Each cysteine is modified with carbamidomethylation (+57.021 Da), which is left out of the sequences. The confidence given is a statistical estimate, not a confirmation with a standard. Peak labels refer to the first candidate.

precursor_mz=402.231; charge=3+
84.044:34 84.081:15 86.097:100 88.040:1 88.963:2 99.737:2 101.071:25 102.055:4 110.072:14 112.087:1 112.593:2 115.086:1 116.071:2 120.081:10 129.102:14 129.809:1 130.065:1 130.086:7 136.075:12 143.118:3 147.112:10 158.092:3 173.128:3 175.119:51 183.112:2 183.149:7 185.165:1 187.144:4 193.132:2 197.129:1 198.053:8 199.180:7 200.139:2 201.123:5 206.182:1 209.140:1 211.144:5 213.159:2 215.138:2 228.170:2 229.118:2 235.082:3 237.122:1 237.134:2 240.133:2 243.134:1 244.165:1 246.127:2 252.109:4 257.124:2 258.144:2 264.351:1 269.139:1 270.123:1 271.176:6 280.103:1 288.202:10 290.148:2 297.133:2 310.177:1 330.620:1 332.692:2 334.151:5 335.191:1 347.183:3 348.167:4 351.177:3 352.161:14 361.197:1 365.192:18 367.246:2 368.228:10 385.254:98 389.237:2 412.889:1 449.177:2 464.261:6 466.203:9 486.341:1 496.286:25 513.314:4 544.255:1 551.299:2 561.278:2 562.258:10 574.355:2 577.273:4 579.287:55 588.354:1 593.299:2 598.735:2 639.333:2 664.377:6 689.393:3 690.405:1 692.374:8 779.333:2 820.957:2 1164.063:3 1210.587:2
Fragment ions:
m/z 84.044: imm Q-NH3
m/z 86.097: imm L/I
m/z 88.040: imm D
m/z 101.071: imm Q
m/z 110.072: imm H
m/z 112.087: imm R-NH3
m/z 158.092: y1-NH3
m/z 175.119: y1
m/z 183.149: internal PL-CO
m/z 193.132: y3^2+
m/z 200.139: a2
m/z 201.123: internal DI-CO
m/z 209.140: internal HV-CO
m/z 211.144: internal PL
m/z 229.118: internal DI
m/z 237.134: internal HV
m/z 252.109: internal NH
m/z 271.176: y2-NH3
m/z 288.202: y2
m/z 290.148: b5^2+
m/z 347.183: b3-H2O
m/z 348.167: b3-NH3
m/z 351.177: internal NHV
m/z 352.161: internal HVD
m/z 365.192: b3
m/z 367.246: y3-H2O
m/z 368.228: y3-NH3
m/z 385.254: y3
m/z 464.261: b4
m/z 466.203: internal NHVD
m/z 496.286: y4-NH3
m/z 513.314: y4
m/z 561.278: b5-H2O
m/z 562.258: b5-NH3
m/z 579.287: b5
m/z 664.377: a6
m/z 692.374: b6
Peptide call: LNHVDIQPLR
Confidence: 0.99
Modifications: none | Matched intensity: 75% | Cleavages seen: 7 of 9 | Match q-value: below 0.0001 | Order taken from the database: L1-H3

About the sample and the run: Organism(s): Schistosoma mansoni. Sample conditions: material: esophageal fragment of adult worm; time: adult, 45 days after mouse infection. The proteins underwent trypsin digestion. The instrument was Q Exactive HF.